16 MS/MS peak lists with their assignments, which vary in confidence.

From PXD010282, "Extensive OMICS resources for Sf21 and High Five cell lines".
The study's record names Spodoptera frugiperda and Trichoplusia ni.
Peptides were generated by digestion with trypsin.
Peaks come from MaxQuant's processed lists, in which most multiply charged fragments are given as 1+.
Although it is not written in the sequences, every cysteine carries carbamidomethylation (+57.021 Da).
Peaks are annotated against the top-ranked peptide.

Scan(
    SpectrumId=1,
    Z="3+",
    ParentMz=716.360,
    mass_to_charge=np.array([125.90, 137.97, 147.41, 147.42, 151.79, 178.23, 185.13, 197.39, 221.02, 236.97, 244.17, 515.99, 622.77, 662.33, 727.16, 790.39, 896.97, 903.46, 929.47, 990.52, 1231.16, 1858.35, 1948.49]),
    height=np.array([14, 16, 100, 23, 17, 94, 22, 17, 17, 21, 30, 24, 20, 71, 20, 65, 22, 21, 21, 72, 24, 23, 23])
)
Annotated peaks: 662.33 y5, 790.39 y6, 903.46 y7, 990.52 y8, 929.47 b9
Candidate sequences:
#1 VTQLDSGVEEVSLQDIQMR | probable, 90%
Cleavages seen: 5 of 18
Residues the ladder does not order: V1-E9, E10-V11, D15-R19

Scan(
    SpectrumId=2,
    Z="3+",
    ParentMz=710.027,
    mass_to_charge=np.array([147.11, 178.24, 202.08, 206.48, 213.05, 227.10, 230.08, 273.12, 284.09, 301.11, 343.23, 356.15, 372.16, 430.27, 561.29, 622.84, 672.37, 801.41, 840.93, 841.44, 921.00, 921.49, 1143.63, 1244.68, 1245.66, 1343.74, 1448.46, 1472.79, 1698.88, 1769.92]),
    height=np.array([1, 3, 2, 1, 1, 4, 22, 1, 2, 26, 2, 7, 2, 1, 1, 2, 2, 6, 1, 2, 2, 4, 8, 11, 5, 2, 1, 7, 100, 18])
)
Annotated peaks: 147.11 y1, 1343.74 y11, 672.37 y11(2+), 1472.79 y12, 801.41 y13(2+), 1698.88 y14, 840.93 y14-18(2+), 227.10 internal PE, 356.15 internal PEE
Candidate sequences:
#1 SAPSSPEEETHELPHKPKK | probable, 90%
Cleavages seen: 5 of 18
Residues the ladder does not order: S1-S5, E9-K18

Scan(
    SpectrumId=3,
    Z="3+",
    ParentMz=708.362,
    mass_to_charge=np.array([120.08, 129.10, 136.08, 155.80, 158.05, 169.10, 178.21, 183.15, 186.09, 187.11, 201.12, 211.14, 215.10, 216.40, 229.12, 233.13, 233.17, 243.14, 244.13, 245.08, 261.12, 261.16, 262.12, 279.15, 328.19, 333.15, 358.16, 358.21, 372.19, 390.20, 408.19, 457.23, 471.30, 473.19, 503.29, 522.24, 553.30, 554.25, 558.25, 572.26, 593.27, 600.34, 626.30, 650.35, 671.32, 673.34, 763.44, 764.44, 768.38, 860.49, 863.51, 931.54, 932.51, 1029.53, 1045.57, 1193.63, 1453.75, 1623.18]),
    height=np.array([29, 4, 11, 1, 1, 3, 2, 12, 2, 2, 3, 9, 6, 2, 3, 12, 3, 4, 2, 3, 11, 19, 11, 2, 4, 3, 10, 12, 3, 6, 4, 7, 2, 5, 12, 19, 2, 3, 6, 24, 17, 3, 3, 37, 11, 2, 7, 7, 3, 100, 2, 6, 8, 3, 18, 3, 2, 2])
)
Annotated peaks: 261.16 y2, 390.20 y3, 503.29 y4, 650.35 y5, 763.44 y6, 860.49 y7, 1045.57 y9, 215.10 b2, 328.19 b3, 457.23 b4, 572.26 b5, 671.32 b6, 768.38 b7, 129.10 y1-18, 244.13 y2-17, 372.19 y3-18, 554.25 b5-18, 187.11 a2, 169.10 internal AP, 183.15 internal PI-28, 186.09 internal NA, 201.12 internal DI-28, 211.14 internal PI, 229.12 internal DI, 233.13 internal PY-28, 243.14 internal IE, 245.08 internal ED, 261.12 internal PY, 262.12 internal FN, 333.15 internal FNA, 358.16 internal DIE, 358.21 internal PIF, 408.19 internal PYF, 471.30 internal PIFL, 473.19 internal DIED, 522.24 internal PYFN, 593.27 internal PYFNA, 600.34 internal PIFLE, 120.08 immonium F, 136.08 immonium Y
Candidate sequences:
#1 VDIEDVPYFNAPIFLENK | secure, 99%
Cleavages seen: 13 of 17
Residues the ladder does not order: V1-D2, Y8-F9, N10-A11, N17-K18

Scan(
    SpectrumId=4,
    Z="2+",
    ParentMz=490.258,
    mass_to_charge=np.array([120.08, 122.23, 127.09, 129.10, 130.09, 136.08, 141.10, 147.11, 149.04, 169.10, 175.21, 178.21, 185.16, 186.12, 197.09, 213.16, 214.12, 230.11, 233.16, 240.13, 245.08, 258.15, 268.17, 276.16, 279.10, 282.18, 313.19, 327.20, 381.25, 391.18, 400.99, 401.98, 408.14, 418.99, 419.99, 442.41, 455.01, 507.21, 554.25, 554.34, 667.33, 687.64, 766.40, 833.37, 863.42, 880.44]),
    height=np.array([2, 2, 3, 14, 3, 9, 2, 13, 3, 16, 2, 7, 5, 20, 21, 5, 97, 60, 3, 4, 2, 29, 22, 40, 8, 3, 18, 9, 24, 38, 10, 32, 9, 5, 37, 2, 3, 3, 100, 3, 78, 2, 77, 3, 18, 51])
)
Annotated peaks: 147.11 y1, 276.16 y2, 391.18 y3, 554.25 y4, 667.33 y5, 766.40 y6, 880.44 y7, 214.12 b2, 313.19 b3, 129.10 y1-18, 130.09 y1-17, 258.15 y2-18, 863.42 y7-17, 197.09 b2-17, 186.12 a2, 185.16 internal VI-28, 213.16 internal VI, 245.08 internal DE, 279.10 internal YD, 327.20 internal NVI, 408.14 internal YDE, 136.08 immonium Y
Candidate sequences:
#1 VNVIYDEK | secure, 99%
Cleavages seen: 7 of 7
Residues the ladder does not order: none

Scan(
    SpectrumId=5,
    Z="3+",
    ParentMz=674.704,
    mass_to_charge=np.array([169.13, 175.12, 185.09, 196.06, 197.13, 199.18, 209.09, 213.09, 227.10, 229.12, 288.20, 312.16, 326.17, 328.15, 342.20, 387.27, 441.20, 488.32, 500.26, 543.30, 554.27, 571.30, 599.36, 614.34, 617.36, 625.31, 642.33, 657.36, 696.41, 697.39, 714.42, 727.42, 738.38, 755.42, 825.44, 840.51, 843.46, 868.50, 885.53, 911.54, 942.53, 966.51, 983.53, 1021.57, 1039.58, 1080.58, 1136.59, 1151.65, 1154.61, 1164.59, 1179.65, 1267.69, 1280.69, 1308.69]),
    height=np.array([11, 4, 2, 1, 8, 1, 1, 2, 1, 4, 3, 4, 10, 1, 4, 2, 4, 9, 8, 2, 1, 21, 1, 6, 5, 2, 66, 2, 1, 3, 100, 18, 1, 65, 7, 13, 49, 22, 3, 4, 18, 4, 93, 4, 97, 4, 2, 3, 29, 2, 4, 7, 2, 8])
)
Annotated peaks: 175.12 y1, 288.20 y2, 387.27 y3, 488.32 y4, 617.36 y5, 714.42 y6, 843.46 y7, 942.53 y8, 1039.58 y9, 1154.61 y10, 1267.69 y11, 500.26 b4, 571.30 b5, 642.33 b6, 755.42 b7, 868.50 b8, 983.53 b9, 1080.58 b10, 1179.65 b11, 1308.69 b12, 599.36 y5-18, 696.41 y6-18, 697.39 y6-17, 825.44 y7-18, 1021.57 y9-18, 1136.59 y10-18, 554.27 b5-17, 625.31 b6-17, 738.38 b7-17, 966.51 b9-17, 543.30 a5, 614.34 a6, 727.42 a7, 840.51 a8, 1151.65 a11, 1280.69 a12, 169.13 internal PV-28, 185.09 internal DP-28, 197.13 internal PV, 209.09 internal EP-18, 213.09 internal DP, 227.10 internal EP, 229.12 internal ID, 312.16 internal DPV, 326.17 internal IDP, 328.15 internal PET, 342.20 internal IID, 441.20 internal DPVE
Candidate sequences:
#1 RTNQAAIIDPVEPETVLR | secure, 99%
Cleavages seen: 14 of 17
Residues the ladder does not order: R1-Q4

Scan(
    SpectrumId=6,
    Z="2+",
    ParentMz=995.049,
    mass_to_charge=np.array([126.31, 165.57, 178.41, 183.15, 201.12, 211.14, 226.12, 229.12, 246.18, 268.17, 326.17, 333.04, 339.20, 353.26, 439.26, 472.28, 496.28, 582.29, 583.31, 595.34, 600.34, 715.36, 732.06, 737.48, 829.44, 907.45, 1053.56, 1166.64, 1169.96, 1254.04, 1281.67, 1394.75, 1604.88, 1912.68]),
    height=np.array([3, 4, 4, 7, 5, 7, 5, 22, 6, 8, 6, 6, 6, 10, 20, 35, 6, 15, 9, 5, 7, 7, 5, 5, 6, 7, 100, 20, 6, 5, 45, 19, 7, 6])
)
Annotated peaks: 246.18 y2, 472.28 y4, 600.34 y5, 715.36 y6, 1053.56 y9, 1166.64 y10, 1281.67 y11, 1394.75 y12, 1604.88 y14, 229.12 b2, 595.34 b6, 583.31 y5-17, 201.12 a2, 183.15 internal PL-28, 211.14 internal PL, 226.12 internal PQ, 268.17 internal GPL, 326.17 internal DLP, 339.20 internal LPQ, 439.26 internal PLID, 582.29 internal PQIDQ
Candidate sequences:
#1 DLVGPLIDLPQIDQPEVK | secure, 99%
Cleavages seen: 10 of 17
Residues the ladder does not order: D1-L2, V3-G4, P5-L6, P10-I12, P15-E16, V17-K18

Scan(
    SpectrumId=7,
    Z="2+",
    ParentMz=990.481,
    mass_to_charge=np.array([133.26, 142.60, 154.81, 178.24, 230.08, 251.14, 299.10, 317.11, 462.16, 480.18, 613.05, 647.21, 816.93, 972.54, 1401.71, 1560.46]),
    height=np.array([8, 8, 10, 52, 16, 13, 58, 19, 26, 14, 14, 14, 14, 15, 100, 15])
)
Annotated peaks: 1401.71 y13, 230.08 b2, 317.11 b3, 480.18 b4, 299.10 b3-18, 462.16 b4-18
Candidate sequences:
#1 DNSYVPTVQTGLLSENDK | uncertain, 60%

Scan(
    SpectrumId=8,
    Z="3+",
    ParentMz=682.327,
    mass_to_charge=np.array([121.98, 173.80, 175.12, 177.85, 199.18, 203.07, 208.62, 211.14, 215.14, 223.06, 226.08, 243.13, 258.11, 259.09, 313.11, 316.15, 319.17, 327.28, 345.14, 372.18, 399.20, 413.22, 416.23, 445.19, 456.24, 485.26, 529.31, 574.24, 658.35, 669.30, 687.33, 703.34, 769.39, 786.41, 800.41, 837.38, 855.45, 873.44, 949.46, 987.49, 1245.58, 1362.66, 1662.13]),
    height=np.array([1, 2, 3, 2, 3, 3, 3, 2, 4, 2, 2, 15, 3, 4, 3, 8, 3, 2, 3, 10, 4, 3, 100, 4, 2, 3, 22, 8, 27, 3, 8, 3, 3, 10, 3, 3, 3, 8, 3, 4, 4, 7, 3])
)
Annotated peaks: 175.12 y1, 319.17 y3, 416.23 y4, 208.62 y4(2+), 529.31 y5, 658.35 y6, 786.41 y7, 873.44 y8, 987.49 y9, 1245.58 y11, 203.07 b2, 316.15 b3, 445.19 b4, 574.24 b5, 687.33 b6, 800.41 b7, 399.20 y4-17, 769.39 y7-17, 669.30 b6-18, 211.14 internal IP, 215.14 internal LE-28, 243.13 internal LE, 258.11 internal QE, 259.09 internal EE, 345.14 internal SQE, 372.18 internal LEE
Candidate sequences:
#1 SDLEELLEENSQEIPSGR | secure, 99%
Cleavages seen: 14 of 17
Residues the ladder does not order: S1-D2, S16-G17

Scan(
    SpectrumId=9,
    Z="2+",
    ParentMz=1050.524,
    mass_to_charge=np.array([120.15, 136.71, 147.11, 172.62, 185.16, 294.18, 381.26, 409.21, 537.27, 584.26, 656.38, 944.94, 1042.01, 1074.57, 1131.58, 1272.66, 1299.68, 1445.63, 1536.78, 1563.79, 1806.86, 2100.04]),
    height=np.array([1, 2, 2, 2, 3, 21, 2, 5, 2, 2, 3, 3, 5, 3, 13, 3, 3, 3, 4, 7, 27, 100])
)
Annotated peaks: 147.11 y1, 294.18 y2, 409.21 y3, 537.27 y4, 656.38 b6, 1074.57 b10, 1131.58 b11, 1299.68 b13, 1563.79 b15, 1806.86 b17, 185.16 a2, 1042.01 precursor-17(2+), 2100.04 precursor
Candidate sequences:
#1 VLGETRPSSFGPATYQDFK | probable, 90%
Cleavages seen: 8 of 18
Residues the ladder does not order: V1-R6, P7-F10, P12-A13, T14-Y15

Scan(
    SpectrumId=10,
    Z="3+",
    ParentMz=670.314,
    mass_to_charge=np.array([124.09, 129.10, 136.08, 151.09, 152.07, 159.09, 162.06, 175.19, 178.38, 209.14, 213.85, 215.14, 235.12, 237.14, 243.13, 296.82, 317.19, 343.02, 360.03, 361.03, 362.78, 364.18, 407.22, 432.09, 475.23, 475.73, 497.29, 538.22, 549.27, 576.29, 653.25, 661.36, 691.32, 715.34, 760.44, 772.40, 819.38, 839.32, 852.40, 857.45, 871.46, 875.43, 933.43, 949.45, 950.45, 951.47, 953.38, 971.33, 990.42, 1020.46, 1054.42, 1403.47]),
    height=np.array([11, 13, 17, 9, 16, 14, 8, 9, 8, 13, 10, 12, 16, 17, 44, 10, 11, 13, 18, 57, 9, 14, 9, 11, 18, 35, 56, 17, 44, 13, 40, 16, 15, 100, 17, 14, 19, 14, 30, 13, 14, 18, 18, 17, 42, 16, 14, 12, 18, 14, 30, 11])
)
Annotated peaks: 576.29 y4, 691.32 y5, 819.38 y6, 933.43 y7, 1020.46 y8, 237.14 b2, 497.29 b4, 209.14 a2, 136.08 immonium Y
Candidate sequences:
#1 HVFIYQSNSNQDCQLR | secure, 99%
Cleavages seen: 7 of 15
Residues the ladder does not order: H1-V2, F3-I4, Y5-N8, C13-R16

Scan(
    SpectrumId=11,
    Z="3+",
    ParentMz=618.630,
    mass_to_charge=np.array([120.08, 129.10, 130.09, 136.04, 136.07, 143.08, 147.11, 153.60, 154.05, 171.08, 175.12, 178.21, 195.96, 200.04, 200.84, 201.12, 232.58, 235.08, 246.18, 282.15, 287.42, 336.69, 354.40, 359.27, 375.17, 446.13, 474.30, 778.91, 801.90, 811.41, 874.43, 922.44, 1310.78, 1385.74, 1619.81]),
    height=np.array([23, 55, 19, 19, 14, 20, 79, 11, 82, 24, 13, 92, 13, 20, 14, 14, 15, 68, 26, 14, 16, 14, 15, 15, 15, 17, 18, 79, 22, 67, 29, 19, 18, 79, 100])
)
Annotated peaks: 147.11 y1, 246.18 y2, 359.27 y3, 474.30 y4, 1385.74 y12, 1619.81 y14, 235.08 b2, 129.10 y1-18, 130.09 y1-17, 801.90 y14-17(2+), 171.08 b2-64
Candidate sequences:
#1 SM(ox)SM(ox)NDINALRDDLVK | probable, 90%
Cleavages seen: 6 of 15
Residues the ladder does not order: S1-M2, S3-M4, N5-D12

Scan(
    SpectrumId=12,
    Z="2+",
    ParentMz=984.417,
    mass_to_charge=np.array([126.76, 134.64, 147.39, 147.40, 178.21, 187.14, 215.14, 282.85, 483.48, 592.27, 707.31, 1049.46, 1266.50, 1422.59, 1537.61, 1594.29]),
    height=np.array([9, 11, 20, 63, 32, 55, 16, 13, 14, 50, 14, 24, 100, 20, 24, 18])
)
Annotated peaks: 592.27 y4, 1266.50 y10, 1422.59 y12, 1537.61 y13, 215.14 b2, 187.14 a2
Candidate sequences:
#1 TLSEDGVGCDNLDWCAR | probable, 90%
Cleavages seen: 5 of 16
Residues the ladder does not order: T1-L2, S3-E4, G6-V7, G8-D13, W14-R17

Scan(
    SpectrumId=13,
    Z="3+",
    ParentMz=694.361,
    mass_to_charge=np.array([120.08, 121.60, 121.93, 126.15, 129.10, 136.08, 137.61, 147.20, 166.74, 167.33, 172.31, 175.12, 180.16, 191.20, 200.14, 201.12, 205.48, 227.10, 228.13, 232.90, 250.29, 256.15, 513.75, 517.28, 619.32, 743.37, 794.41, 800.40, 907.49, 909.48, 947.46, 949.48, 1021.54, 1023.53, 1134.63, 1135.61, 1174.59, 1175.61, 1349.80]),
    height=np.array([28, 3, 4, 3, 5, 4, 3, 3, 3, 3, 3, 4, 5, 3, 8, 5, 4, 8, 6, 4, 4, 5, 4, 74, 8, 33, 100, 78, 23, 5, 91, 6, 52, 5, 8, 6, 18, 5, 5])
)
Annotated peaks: 517.28 y4, 743.37 y6, 800.40 y7, 947.46 y8, 1174.59 y10, 619.32 y16(3+), 794.41 b7, 907.49 b8, 1021.54 b9, 1134.63 b10, 129.10 y1-18, 200.14 internal IN-28, 227.10 internal PE, 228.13 internal IN, 120.08 immonium F
Candidate sequences:
#1 KPEPENVINIFGPEPWSK | probable, 90%
Cleavages seen: 8 of 17
Residues the ladder does not order: K1-P2, E3-V7, P13-E14, P15-K18

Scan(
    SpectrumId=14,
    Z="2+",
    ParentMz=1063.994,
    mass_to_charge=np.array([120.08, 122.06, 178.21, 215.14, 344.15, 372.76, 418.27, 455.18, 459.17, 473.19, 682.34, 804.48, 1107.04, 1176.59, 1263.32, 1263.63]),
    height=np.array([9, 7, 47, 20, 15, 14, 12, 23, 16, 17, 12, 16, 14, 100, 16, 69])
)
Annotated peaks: 418.27 y4, 804.48 y8, 1176.59 y11, 1263.63 y12, 473.19 b4, 455.18 b4-18, 215.14 a2, 344.15 internal IDD, 459.17 internal DDLD
Candidate sequences:
#1 EIDDLDYSPCDSSLVSIAK | probable, 90%
Cleavages seen: 5 of 18
Residues the ladder does not order: E1-D4, L5-Y7, P9-D11, S12-V15, S16-K19

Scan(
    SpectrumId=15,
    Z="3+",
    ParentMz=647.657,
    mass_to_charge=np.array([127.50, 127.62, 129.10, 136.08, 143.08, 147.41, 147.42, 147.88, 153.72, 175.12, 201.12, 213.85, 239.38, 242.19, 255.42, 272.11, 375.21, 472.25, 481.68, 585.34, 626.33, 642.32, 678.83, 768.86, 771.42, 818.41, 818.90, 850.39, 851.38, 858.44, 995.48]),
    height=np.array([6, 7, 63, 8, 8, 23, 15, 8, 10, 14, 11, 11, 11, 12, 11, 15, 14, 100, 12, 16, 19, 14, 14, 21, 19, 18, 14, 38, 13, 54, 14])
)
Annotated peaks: 175.12 y1, 472.25 y4, 585.34 y5, 771.42 y6, 858.44 y7, 850.39 y14(2+), 242.19 b2, 678.83 b11(2+), 626.33 precursor-64(3+)
Candidate sequences:
#1 KIVAM(ox)EEEHSWIPAER | probable, 90%
Cleavages seen: 6 of 15
Residues the ladder does not order: K1-I2, V3-H9, P13-E15

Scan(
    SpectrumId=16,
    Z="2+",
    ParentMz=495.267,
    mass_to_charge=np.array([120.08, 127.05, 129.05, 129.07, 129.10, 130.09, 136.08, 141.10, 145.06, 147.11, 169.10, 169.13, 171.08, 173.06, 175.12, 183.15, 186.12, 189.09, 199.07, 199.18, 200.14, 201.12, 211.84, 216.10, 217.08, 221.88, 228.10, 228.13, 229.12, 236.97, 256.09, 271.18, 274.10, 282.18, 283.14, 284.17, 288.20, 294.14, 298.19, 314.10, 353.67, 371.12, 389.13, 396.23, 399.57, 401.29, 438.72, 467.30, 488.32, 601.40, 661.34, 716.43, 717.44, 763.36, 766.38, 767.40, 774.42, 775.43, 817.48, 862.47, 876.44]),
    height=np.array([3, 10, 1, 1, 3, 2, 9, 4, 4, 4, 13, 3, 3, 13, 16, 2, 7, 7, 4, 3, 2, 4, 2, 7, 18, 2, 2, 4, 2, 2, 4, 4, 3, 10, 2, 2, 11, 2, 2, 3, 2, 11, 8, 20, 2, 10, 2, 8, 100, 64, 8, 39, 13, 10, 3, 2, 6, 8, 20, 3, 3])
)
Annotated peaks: 175.12 y1, 288.20 y2, 401.29 y3, 488.32 y4, 601.40 y5, 716.43 y6, 817.48 y7, 173.06 b2, 274.10 b3, 389.13 b4, 271.18 y2-17, 256.09 b3-18, 371.12 b4-18, 145.06 a2, 189.09 internal DT-28, 199.07 internal DT-18, 201.12 internal IS, 217.08 internal DT, 229.12 internal DI
Candidate sequences:
#1 GDTDISLIR | secure, 99%
Cleavages seen: 7 of 8
Residues the ladder does not order: G1-D2